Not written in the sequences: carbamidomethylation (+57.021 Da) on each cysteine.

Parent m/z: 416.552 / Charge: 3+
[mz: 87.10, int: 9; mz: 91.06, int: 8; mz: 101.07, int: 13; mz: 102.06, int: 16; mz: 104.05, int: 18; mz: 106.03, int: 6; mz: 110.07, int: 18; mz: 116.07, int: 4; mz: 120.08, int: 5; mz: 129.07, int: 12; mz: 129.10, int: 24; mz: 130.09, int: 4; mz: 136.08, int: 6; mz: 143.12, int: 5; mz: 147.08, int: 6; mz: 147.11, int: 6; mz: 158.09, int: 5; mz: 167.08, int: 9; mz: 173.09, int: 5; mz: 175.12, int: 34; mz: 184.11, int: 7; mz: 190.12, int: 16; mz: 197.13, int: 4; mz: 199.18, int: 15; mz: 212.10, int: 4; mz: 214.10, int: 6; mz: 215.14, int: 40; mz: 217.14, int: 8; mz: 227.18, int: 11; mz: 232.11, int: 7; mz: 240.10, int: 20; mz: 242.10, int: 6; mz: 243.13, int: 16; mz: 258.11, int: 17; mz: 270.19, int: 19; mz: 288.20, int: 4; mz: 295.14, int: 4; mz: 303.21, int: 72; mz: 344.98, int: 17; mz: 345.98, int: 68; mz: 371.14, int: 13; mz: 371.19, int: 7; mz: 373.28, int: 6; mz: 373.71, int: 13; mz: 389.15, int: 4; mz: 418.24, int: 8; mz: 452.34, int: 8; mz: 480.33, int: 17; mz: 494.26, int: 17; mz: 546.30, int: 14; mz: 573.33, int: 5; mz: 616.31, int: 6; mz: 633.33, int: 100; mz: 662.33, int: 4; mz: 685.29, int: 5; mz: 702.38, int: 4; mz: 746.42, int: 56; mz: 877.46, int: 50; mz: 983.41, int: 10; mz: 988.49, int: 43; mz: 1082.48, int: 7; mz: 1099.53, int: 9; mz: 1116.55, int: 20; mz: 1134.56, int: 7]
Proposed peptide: IEQMLSQDKR
Confidence in the match: 99%
PTMs: none
Formula: C51H90N16O18S
Calculated monoisotopic mass: 1246.6340 Da
Share of listed intensity explained: 61%
Backbone bonds with an ion: 9 of 9
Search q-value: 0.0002
Order not fixed by the main ion series: none
Peak annotations:
101.07,Imm-Q
102.06,Imm-E
104.05,Imm-M
158.09,y1-NH3
175.12,y1
215.14,a2
240.10,internal EQ-H2O
243.13,b2
258.11,internal EQ
303.21,y2
371.14,internal EQM-H2O
371.19,b3
373.71,y6²⁺
389.15,internal EQM
418.24,y3
494.26,y8-H2O²⁺
546.30,y4
616.31,y5-NH3
633.33,y5
746.42,y6
877.46,y7
988.49,y8-NH3
1116.55,y9-H2O
1134.56,y9

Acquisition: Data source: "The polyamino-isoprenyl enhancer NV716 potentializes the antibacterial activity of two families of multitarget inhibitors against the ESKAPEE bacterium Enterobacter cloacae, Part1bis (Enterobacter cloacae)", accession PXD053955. The biological source of the sample is Enterobacter cloacae. The sample: strain: ATCC 23355; material: cell lysate; extract: streptavidin enrichment of click-labelled proteins. The protease here was trypsin. The mass spectrometer was Q Exactive Plus. Note that fragments of known charge are reported as if singly charged.